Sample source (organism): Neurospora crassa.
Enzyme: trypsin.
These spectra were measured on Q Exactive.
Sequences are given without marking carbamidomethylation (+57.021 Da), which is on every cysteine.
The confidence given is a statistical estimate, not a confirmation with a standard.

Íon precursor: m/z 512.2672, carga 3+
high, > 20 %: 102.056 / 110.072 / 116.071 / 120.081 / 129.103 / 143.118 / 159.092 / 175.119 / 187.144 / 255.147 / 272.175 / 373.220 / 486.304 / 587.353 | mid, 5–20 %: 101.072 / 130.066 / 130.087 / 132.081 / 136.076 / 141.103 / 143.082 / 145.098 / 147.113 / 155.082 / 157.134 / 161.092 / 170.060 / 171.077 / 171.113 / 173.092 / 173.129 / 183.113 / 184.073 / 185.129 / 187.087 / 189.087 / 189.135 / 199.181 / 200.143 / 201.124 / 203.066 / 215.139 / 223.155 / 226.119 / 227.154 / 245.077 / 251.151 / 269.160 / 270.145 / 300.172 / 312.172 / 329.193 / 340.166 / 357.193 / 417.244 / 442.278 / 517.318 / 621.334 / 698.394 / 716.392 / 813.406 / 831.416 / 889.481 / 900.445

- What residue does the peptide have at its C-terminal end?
  Arginine, symbol R.

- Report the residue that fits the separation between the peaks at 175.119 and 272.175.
  The two peaks differ by 97.056; this matches proline (P), residue mass 97.053.

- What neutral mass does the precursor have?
  That works out to 1533.780 Da: (m/z − 1.00728) × 3.

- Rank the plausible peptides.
  WIGLFSDETITPR [99%]

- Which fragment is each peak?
  175.12: y1, 272.18: y2, 373.22: y3, 486.30: y4, 587.35: y5, 716.39: y6, 831.42: y7, 300.17: b2, 357.19: b3, 255.15: y2-NH3, 813.41: y7-H2O, 900.45: y8-H2O, 143.12: internal-IG-CO, 171.11: internal-IG, 187.14: internal-TI-CO, 203.07: internal-SD, 215.14: internal-TI, 245.08: internal-DE, 102.06: imm(E), 120.08: imm(F), 159.09: imm(W)